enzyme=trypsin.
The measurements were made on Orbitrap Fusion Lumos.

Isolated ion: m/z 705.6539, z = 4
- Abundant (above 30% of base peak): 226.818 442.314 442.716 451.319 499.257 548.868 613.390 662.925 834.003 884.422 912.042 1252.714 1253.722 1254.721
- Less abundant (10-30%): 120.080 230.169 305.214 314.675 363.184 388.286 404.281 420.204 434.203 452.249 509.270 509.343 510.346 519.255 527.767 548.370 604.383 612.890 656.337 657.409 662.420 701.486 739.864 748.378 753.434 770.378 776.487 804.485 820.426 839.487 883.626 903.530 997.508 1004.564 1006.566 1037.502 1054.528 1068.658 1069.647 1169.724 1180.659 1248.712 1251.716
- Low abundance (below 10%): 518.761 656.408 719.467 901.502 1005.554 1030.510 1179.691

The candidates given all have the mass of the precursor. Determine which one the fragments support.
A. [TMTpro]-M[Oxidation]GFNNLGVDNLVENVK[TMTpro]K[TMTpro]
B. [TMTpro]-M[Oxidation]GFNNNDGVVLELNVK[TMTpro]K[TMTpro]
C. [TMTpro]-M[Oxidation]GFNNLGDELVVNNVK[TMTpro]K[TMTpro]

The answer is [TMTpro]-M[Oxidation]GFNNLGVDNLVENVK[TMTpro]K[TMTpro], option A. The b and y ions that match come to 17 for A, 9 for B and 12 for C.

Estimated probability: 99%
Annotated peaks: y1 = 451.319, y2 = 883.626, y2++ = 442.314, y4++ = 548.868, y5++ = 613.390, y6++ = 662.925, y7++ = 719.467, y8++ = 776.487, y9++ = 834.003, y11++ = 912.042, b1 = 452.249, b2 = 509.270, b3 = 656.337, b4 = 770.378, b5 = 884.422, b6 = 997.508, b7 = 1054.528, y5-H2O++ = 604.383, y11-NH3++ = 903.530, b5-CH4SO = 820.426, b7-NH3 = 1037.502, Imm-F = 120.080, whole tag = 305.214